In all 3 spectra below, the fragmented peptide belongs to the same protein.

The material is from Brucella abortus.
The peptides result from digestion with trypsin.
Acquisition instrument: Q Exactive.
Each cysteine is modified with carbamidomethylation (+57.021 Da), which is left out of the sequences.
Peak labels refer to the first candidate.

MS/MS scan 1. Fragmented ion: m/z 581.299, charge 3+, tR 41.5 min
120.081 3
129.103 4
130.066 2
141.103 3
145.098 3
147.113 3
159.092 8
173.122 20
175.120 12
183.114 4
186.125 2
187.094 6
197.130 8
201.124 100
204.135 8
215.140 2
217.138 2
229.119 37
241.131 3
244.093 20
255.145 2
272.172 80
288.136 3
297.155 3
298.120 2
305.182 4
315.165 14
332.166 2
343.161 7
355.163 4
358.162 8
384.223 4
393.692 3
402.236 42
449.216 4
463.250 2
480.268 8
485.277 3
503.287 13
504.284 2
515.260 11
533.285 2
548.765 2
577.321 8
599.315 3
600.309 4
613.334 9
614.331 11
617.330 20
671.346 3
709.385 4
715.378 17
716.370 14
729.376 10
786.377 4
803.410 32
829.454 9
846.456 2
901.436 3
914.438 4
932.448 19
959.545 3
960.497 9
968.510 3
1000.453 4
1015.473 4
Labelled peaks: 175.12 [y1 +R] | 272.17 [y2 +P] | 515.26 [y4 +QD] | 614.33 [y5 +V] | 715.38 [y6 +T] | 901.44 [y8 +GE] | 1015.47 [y9 +N] | 244.09 [b3 +AGD] | 343.16 [b4 +V] | 255.15 [y2-NH3] | 548.77 [y10-H2O 2+] | 709.39 [b8-H2O] | 315.17 [a4]
Interpretation: AGDVITAVNGETVQDPR
Confidence: 99%
Alternatives: nothing close

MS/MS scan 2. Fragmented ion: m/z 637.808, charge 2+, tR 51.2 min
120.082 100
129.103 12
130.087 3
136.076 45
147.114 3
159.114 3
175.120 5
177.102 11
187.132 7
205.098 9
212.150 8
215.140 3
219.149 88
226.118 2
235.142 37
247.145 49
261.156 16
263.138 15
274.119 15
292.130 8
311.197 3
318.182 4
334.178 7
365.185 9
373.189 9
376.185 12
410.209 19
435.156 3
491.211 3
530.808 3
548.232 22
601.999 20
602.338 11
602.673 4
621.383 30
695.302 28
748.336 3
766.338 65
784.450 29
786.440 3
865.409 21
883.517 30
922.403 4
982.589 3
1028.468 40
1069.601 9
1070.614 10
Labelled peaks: 147.11 [y1 +K] | 261.16 [y2 +N] | 376.19 [y3 +D] | 491.21 [y4 +D] | 548.23 [y5 +G] | 695.30 [y6 +F] | 766.34 [y7 +A] | 865.41 [y8 +V] | 1028.47 [y9 +Y] | 247.15 [b2 +FV] | 410.21 [b3 +Y] | 129.10 [y1-H2O] | 130.09 [y1-NH3] | 748.34 [y7-H2O] | 219.15 [a2] | 177.10 [internal FG-CO] | 205.10 [internal FG] | 263.14 [internal VY] | 318.18 [internal VAF] | 334.18 [internal YVA] | 435.16 [internal FGDD] | 120.08 [imm F] | 136.08 [imm Y]
Interpretation: FVYVAFGDDNK
Confidence: 99%
Alternatives: nothing close

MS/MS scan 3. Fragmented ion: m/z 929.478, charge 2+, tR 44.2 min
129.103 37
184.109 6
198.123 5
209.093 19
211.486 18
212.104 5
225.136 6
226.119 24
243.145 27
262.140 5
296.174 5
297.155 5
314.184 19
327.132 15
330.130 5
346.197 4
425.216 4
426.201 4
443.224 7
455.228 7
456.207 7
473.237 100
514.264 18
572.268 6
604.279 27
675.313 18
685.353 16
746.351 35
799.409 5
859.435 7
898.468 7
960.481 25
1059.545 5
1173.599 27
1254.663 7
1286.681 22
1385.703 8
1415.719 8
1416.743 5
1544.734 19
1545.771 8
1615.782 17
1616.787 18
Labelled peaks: 262.14 [y2 +DK] | 473.24 [y4 +PN] | 604.28 [y5 +M] | 675.31 [y6 +A] | 746.35 [y7 +A] | 859.44 [y8 +I] | 960.48 [y9 +T] | 1059.55 [y10 +V] | 1173.60 [y11 +N] | 1286.68 [y12 +I] | 1415.72 [y13 +E] | 1615.78 [y15 +AE] | 243.15 [b2 +NK] | 314.18 [b3 +A] | 443.22 [b4 +E] | 572.27 [b5 +E] | 685.35 [b6 +I] | 898.47 [b8 +NV] | 1254.66 [b12] | 1385.70 [b13 +M] | 129.10 [y1-H2O] | 455.23 [y4-H2O] | 456.21 [y4-NH3] | 225.14 [b2-H2O] | 226.12 [b2-NH3] | 296.17 [b3-H2O] | 297.16 [b3-NH3] | 425.22 [b4-H2O] | 426.20 [b4-NH3] | 184.11 [internal PN-CO] | 212.10 [internal PN] | 327.13 [internal PND] | 330.13 [internal AEE] | 1616.79 [y15 isotope]
Interpretation: NKAEEINVTIAAMPNDK
Confidence: 99%
Alternatives: nothing close

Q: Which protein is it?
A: Probable periplasmic serine endoprotease DegP-like (htrA, P0C114).

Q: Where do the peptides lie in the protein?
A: FVYVAFGDDNK (195-205), AGDVITAVNGETVQDPR (353-369), NKAEEINVTIAAMPNDK (392-408).

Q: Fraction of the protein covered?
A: 9% coverage, from 45 of 513 residues.